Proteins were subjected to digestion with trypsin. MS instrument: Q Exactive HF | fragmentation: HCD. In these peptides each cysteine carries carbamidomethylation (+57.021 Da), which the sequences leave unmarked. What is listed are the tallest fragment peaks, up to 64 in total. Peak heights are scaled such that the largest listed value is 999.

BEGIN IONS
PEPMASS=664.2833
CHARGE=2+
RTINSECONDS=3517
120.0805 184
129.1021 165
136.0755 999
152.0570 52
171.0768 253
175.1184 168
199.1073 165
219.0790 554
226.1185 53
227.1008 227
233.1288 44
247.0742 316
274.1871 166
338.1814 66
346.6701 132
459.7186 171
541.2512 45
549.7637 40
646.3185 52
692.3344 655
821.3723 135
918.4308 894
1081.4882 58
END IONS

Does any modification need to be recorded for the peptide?
No.

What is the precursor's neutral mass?
1326.552 Da, where the mass equals 2 times (m/z − 1.00728).

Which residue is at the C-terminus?
Arginine (R)

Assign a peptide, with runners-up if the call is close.
  DMYPEPQEYR, probability 0.99

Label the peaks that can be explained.
mz,ion
136.08,imm(Y)
175.12,y(1)
199.11,int(PE-CO)
219.08,a(2)
226.12,int(PQ)
227.10,int(PE)
247.07,b(2)
338.18,y(2)
346.67,y(5)++
459.72,y(7)++
541.25,y(8)++
692.33,y(5)
821.37,y(6)
918.43,y(7)
1081.49,y(8)